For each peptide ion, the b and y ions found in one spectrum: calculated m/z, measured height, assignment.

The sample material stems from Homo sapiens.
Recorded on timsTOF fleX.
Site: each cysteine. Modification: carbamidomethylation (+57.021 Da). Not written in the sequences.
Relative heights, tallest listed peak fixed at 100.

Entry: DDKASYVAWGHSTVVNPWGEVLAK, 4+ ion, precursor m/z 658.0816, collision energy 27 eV
450.253 7 y8^2
559.345 32 y5
616.366 46 y6
659.297 64 b12^2
709.820 63 b13^2
759.355 73 b14^2
779.357 42 b7
802.446 100 y7
808.889 42 b15^2
865.910 71 b16^2
899.499 38 y8
1013.541 62 y9
1112.610 49 y10

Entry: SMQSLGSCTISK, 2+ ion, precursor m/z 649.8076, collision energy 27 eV
347.138 51 b3
434.170 60 b4
547.254 34 b5
608.307 43 y5
695.339 25 y6
752.361 100 y7
865.445 76 y8
952.477 66 y9
1080.535 41 y10

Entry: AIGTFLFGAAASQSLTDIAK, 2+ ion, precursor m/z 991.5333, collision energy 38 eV
331.234 16 y3
446.261 14 y4
490.266 34 b5
547.309 39 y5
603.350 100 b6
660.393 58 y6
747.425 50 y7
750.419 39 b7
875.483 6 y8
878.477 34 b9
949.514 71 b10
962.515 17 y9
1020.551 32 b11
1033.552 21 y10
1104.589 50 y11
1107.583 26 b12
1175.627 16 y12
1232.648 29 y13
1379.717 16 y14